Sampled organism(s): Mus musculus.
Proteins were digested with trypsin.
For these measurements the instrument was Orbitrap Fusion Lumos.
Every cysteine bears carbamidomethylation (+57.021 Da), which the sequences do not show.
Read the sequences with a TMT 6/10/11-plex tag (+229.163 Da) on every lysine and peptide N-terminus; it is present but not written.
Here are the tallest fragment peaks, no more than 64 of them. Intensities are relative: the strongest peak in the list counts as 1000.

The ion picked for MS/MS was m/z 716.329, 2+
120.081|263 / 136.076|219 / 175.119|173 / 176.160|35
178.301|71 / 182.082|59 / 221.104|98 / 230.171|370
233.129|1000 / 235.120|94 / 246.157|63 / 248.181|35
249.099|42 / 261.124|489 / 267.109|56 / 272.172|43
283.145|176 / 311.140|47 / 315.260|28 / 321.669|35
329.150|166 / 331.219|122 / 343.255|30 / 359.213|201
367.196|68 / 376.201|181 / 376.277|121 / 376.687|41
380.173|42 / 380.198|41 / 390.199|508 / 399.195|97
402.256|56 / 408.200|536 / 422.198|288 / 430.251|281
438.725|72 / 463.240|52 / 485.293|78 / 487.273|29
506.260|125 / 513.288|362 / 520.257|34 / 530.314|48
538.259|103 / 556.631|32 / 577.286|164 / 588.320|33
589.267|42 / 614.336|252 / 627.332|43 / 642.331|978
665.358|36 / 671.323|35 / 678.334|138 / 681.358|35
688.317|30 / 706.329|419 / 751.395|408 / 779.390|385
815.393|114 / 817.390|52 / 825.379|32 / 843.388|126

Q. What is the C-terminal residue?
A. Tyrosine, symbol Y.

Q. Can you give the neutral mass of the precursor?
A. Multiplying (m/z − 1.00728) by 2 gives a neutral mass of 1430.643 Da.

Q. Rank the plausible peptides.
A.
1. EAM(ox)EHPYFY - firm, 99%

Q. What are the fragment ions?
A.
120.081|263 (imm. F) / 136.076|219 (imm. Y) / 175.119|173 (?) / 176.160|35 (?)
178.301|71 (?) / 182.082|59 (y1) / 221.104|98 (?) / 230.171|370 (cleaved tag)
233.129|1000 (?) / 235.120|94 (?) / 246.157|63 (?) / 248.181|35 (?)
249.099|42 (?) / 261.124|489 (?) / 267.109|56 (?) / 272.172|43 (?)
283.145|176 (?) / 311.140|47 (y2-H2O) / 315.260|28 (?) / 321.669|35 (?)
329.150|166 (y2) / 331.219|122 (a1) / 343.255|30 (?) / 359.213|201 (b1)
367.196|68 (?) / 376.201|181 (?) / 376.277|121 (?) / 376.687|41 (?)
380.173|42 (?) / 380.198|41 (?) / 390.199|508 (?) / 399.195|97 (?)
402.256|56 (a2) / 408.200|536 (?) / 422.198|288 (b5++) / 430.251|281 (b2)
438.725|72 (?) / 463.240|52 (?) / 485.293|78 (?) / 487.273|29 (?)
506.260|125 (?) / 513.288|362 (b3-CH4SO) / 520.257|34 (?) / 530.314|48 (?)
538.259|103 (?) / 556.631|32 (?) / 577.286|164 (b3) / 588.320|33 (?)
589.267|42 (y4) / 614.336|252 (?) / 627.332|43 (?) / 642.331|978 (b4-CH4SO)
665.358|36 (?) / 671.323|35 (?) / 678.334|138 (a4) / 681.358|35 (?)
688.317|30 (b4-H2O) / 706.329|419 (b4) / 751.395|408 (?) / 779.390|385 (b5-CH4SO)
815.393|114 (a5) / 817.390|52 (?) / 825.379|32 (b5-H2O) / 843.388|126 (b5)

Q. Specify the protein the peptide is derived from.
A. Casein kinase II subunit alpha (Csnk2a1, Q60737), residues 317 to 325; number of other genes with the same peptide: 2.

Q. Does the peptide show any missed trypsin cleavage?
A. None present.

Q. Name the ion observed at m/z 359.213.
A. That peak, m/z 359.213, is b1: the first residue (E), charge 1+.

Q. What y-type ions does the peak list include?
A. y1, y2 and y4.